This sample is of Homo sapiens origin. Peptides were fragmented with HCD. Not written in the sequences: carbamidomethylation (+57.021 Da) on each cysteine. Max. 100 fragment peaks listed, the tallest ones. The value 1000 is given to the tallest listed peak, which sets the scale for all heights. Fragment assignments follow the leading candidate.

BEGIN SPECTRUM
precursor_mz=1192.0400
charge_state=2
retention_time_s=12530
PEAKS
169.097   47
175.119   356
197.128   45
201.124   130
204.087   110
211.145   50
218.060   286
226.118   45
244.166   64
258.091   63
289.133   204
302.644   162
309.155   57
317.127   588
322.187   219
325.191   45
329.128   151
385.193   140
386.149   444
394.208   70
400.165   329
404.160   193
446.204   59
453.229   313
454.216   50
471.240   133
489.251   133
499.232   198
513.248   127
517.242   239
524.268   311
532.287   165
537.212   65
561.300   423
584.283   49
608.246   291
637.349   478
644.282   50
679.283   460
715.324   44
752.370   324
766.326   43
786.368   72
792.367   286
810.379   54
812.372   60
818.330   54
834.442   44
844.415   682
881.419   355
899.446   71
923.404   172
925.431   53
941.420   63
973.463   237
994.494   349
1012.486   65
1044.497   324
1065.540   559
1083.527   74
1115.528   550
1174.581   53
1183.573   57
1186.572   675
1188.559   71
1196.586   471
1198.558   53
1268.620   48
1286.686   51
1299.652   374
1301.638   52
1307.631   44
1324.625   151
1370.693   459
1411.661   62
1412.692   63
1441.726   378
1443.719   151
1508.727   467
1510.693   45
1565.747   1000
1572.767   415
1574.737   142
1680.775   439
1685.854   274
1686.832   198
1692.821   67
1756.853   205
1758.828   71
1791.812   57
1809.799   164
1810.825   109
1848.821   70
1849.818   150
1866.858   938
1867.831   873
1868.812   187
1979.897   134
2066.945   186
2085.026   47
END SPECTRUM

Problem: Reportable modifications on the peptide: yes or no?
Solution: The answer is no.

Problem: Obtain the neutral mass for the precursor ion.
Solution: 2382.065 Da, from (m/z − 1.00728) × 2.

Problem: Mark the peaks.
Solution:
175.119,y1 +R
322.187,y2 +F
453.229,y3 +M
524.268,y4 +A
637.349,y5 +L
752.370,y6 +D
881.419,y7 +E
994.494,y8 +L
1065.540,y9 +A
1196.586,y10 +M
1324.625,y11 +Q
1411.661,y12 +S
1508.727,y13 +P
1565.747,y14 +G
1680.775,y15 +D
1809.799,y16 +E
1866.858,y17 +G
1979.897,y18 +I
2066.945,y19 +S
1083.527,y20^2+ +V
218.060,b2 +CG
317.127,b3 +V
404.160,b4 +S
517.242,b5 +I
818.330,b8 +GED
1307.631,y11-NH3
1791.812,y16-H2O
1848.821,y17-H2O
1849.818,y17-NH3
386.149,b4-H2O
499.232,b5-H2O
289.133,a3
489.251,a5
201.124,SI internal

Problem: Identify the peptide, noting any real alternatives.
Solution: CGVSIGEDGPSQMALEDLAMFR (confidence 0.99)

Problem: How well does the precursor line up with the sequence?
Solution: The m/z calculates to 1192.0400, so the error is 0.0 ppm.